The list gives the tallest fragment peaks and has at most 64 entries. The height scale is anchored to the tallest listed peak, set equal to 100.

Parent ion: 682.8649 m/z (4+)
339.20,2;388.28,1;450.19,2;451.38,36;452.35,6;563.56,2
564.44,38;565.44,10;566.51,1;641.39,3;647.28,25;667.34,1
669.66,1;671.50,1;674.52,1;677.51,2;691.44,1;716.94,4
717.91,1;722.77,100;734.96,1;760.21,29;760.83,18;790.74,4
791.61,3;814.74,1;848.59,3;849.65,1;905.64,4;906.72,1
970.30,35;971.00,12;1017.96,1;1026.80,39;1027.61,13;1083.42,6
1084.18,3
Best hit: [TMTpro]-GQFNFDHPDAFDNELILK[TMTpro]
ID confidence: probable
Calculated mass: 2727.4154 Da
Explained intensity: 43%
Backbone bonds with an ion: 6 of 17
Source protein: Uridine-cytidine kinase 2 (UCK2, Q9BZX2)
Residues: 79-96
Taxon: Homo sapiens
Neutral mass: 2727.430 Da
Fragment ions: 1026.80 = b15^2+; 564.44 = y2; 451.38 = y1; 970.30 = b14^2+; 565.44 = y2 isotope; 1083.42 = b16^2+; 452.35 = y1 isotope; 905.64 = b13^2+; 848.59 = b12^2+; 677.51 = y3

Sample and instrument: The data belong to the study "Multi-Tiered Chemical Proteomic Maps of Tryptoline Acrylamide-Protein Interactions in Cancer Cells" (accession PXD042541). Derived from Homo sapiens. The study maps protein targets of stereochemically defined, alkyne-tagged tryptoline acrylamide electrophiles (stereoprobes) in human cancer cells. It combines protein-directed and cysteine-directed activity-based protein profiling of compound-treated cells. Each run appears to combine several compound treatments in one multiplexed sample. Conditions of this sample: strain: Ramos; material: cells. Proteins were cut into peptides with trypsin. The technique used to fragment the peptides was CID. Low-resolution MS/MS; allow 0.5 m/z on fragment masses.